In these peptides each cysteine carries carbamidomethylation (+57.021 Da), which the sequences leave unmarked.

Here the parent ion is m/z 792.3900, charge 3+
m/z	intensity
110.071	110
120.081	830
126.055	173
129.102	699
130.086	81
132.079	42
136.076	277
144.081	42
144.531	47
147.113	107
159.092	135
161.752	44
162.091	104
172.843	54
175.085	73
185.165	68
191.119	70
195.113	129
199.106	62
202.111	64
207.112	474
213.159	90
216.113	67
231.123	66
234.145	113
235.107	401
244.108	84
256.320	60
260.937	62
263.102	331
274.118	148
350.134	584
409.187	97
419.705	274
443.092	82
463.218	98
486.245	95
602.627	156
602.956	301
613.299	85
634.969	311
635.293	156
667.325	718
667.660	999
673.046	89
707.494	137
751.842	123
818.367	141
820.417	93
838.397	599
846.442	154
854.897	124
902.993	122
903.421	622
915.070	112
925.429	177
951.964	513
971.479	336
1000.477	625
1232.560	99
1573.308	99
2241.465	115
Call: FDIPPPPMDEKHPYYNSISK - 0.90
Modifications: none
Chemical formula: C110H159N25O32S
Mass error: +7.5 ppm
Matched intensity: 52%
Species: Homo sapiens
Residues whose order the peaks leave open: F1-D2, P7-H12, P13-I18
Peak assignments: 110.071 imm(H); 120.081 imm(F); 129.102 y1-H2O; 130.086 y1-NH3; 136.076 imm(Y); 147.113 y1; 234.145 y2; 235.107 a2; 263.102 b2; 486.245 y8(2+); 667.325 y17(3+); 667.660 y17(3+) isotope; 854.897 y14(2+); 903.421 y15(2+); 951.964 y16(2+); 971.479 y8; 1000.477 y17(2+)

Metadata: Biological source: Homo sapiens. Note that fragmentation was by HCD.